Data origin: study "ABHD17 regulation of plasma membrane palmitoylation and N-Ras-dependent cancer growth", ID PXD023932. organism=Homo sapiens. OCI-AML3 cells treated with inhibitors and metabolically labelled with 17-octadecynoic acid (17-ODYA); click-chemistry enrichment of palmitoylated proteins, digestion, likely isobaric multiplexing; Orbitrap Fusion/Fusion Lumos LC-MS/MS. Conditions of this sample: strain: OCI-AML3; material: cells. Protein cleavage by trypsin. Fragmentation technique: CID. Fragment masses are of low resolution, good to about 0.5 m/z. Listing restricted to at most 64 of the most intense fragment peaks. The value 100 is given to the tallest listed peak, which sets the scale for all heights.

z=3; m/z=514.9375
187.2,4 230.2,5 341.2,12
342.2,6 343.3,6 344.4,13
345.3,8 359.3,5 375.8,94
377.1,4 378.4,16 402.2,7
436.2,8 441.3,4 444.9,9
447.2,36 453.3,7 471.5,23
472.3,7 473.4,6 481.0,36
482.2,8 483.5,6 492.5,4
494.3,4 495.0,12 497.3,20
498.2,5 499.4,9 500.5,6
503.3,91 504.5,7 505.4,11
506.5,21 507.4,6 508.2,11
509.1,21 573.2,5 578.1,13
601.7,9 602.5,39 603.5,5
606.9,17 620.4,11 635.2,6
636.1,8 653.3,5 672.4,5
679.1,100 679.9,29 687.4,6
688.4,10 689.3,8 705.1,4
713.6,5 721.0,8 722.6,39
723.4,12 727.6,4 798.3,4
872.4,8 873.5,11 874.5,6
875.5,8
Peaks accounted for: [(187.2, "b2"), (359.3, "y1-17"), (378.4, "y4^2"), (471.5, "y6^2"), (503.3, "b5"), (504.5, "b5 isotope"), (505.4, "y2"), (509.1, "precursor-18^3"), (578.1, "y8^2"), (602.5, "b6"), (603.5, "b6 isotope"), (679.1, "y10^2"), (722.6, "y11^2")]
Possible peptides: {"VSSDNVADLHEK[TMT6plex]": "confident, 99%"}
Molecular formula: C62[13C]4H108N17[15N]O24 | Monoisotopic mass: 1541.7888 Da | Matched intensity: 40% | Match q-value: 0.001 | Stretches of unproven order: S3-D4, A7-D8, L9-H10, E11-K12